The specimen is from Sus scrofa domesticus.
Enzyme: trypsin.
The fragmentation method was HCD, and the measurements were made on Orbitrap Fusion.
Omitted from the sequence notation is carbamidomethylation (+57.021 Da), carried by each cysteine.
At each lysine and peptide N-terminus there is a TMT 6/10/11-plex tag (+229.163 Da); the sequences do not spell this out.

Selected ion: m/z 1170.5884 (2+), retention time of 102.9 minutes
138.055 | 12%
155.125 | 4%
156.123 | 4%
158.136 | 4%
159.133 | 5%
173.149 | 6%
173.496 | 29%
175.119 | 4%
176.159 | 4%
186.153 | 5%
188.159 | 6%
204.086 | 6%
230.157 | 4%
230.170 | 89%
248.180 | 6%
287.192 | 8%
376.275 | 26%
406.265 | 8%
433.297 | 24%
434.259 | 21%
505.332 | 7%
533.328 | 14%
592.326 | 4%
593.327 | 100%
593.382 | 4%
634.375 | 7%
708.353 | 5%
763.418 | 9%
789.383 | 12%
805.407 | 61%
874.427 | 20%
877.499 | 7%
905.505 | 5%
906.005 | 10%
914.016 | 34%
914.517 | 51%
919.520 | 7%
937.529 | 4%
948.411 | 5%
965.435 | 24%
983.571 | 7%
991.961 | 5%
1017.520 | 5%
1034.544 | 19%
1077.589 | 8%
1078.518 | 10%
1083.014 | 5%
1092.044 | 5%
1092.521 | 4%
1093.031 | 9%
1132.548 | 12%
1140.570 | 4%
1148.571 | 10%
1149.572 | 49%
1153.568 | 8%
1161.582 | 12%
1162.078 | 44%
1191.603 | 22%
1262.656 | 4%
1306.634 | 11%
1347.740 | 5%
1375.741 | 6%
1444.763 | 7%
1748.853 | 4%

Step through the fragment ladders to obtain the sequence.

The precursor, m/z 1170.5884 with charge state 2+, has neutral mass 2339.162 Da.

Take water plus a proton (19.018) as the start and read the y series from the C-terminus:
y1 376.275: +357.257 = K(+229.16)
y2 433.297: +57.022 = G
y3 593.327: +160.030 = C(+57.02)
y4 708.353: +115.026 = D
y5 805.407: +97.054 = P
y6 965.435: +160.028 = C(+57.02)
y7 1078.518: +113.083 = L/I
y8 1191.603: +113.085 = L/I
y9 1306.634: +115.031 = D
Mass difference, last y ion to MH+: 1033.54 = unidentified residues

b ladder (N-terminus first), start = proton (1.007):
b1 287.192: +286.185 = G with the terminal +229.16
b2 434.259: +147.067 = F
b3 533.328: +99.069 = V
b4 634.375: +101.047 = T
b5 763.418: +129.043 = E
b6 919.520: +156.102 = R
b7 1034.544: +115.024 = D
b8 1149.572: +115.028 = D
b9 1262.656: +113.084 = L/I
b10 1375.741: +113.085 = L/I

The matching peptide is GFVTERDDILCPDCGK; 2339.166 Da is its calculated mass. Note that the steps do not separate L from I.

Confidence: 99%
Peak labels: whole tag at 230.170, b1 at 287.192, y1 at 376.275, a2 at 406.265, y2 at 433.297, b2 at 434.259, a3 at 505.332, b3 at 533.328, y3 at 593.327, b4 at 634.375, y4 at 708.353, b5 at 763.418, y11(2+) at 789.383, y5 at 805.407, b13(2+) at 874.427, b6 at 919.520, y6-NH3 at 948.411, y6 at 965.435, b7-NH3 at 1017.520, b7 at 1034.544, y7 at 1078.518, b8-NH3 at 1132.548, b8 at 1149.572, precursor-H2O(2+) at 1161.582, precursor-NH3(2+) at 1162.078, y8 at 1191.603, b9 at 1262.656, y9 at 1306.634, a10 at 1347.740, b10 at 1375.741